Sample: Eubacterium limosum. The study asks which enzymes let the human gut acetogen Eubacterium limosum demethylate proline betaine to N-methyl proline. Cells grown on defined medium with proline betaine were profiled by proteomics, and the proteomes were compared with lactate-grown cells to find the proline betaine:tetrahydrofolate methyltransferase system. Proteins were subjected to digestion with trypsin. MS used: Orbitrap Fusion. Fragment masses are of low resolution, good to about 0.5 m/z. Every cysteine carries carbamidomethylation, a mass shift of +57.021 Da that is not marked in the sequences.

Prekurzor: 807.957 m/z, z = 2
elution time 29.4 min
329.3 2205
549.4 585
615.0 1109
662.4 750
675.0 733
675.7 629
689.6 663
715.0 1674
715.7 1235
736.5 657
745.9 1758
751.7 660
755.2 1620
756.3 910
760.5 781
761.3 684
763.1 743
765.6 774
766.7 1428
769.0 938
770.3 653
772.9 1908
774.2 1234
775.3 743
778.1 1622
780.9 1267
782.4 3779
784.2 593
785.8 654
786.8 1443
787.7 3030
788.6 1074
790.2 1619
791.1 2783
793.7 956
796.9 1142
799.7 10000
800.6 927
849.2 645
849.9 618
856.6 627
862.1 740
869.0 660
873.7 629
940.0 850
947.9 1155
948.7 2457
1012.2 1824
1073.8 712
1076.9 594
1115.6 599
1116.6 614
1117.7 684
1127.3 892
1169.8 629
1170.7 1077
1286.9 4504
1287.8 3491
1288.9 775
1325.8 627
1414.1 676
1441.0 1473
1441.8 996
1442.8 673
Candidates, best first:
1. RGDGQFVLAGNILVR [probable]
Modified residues: none | Chemical formula: C71H119N23O20 | Bond coverage: 6 of 14 | From protein: Large ribosomal subunit protein bL27 (rpmA, A0A0U3FZ35) | Protein's organism: Eubacterium limosum | Neutral mass: 1613.899 Da | Order not shown by the fragments: R1-D3, G4-V7, A9-N11, L13-V14
Labelled peaks:
329.3 2205 = b3
549.4 585 = unknown
615.0 1109 = b12++
662.4 750 = unknown
675.0 733 = unknown
675.7 629 = unknown
689.6 663 = unknown
715.0 1674 = unknown
715.7 1235 = unknown
736.5 657 = unknown
745.9 1758 = unknown
751.7 660 = unknown
755.2 1620 = unknown
756.3 910 = unknown
760.5 781 = b7
761.3 684 = unknown
763.1 743 = unknown
765.6 774 = unknown
766.7 1428 = unknown
769.0 938 = unknown
770.3 653 = unknown
772.9 1908 = unknown
774.2 1234 = unknown
775.3 743 = unknown
778.1 1622 = unknown
780.9 1267 = unknown
782.4 3779 = unknown
784.2 593 = unknown
785.8 654 = unknown
786.8 1443 = unknown
787.7 3030 = unknown
788.6 1074 = unknown
790.2 1619 = unknown
791.1 2783 = unknown
793.7 956 = unknown
796.9 1142 = unknown
799.7 10000 = unknown
800.6 927 = unknown
849.2 645 = unknown
849.9 618 = unknown
856.6 627 = b8-NH3
862.1 740 = unknown
869.0 660 = unknown
873.7 629 = b8
940.0 850 = unknown
947.9 1155 = unknown
948.7 2457 = unknown
1012.2 1824 = unknown
1073.8 712 = unknown
1076.9 594 = unknown
1115.6 599 = b11
1116.6 614 = unknown
1117.7 684 = unknown
1127.3 892 = unknown
1169.8 629 = unknown
1170.7 1077 = unknown
1286.9 4504 = y12
1287.8 3491 = y12 M+1
1288.9 775 = unknown
1325.8 627 = unknown
1414.1 676 = unknown
1441.0 1473 = b14
1441.8 996 = b14 M+1
1442.8 673 = unknown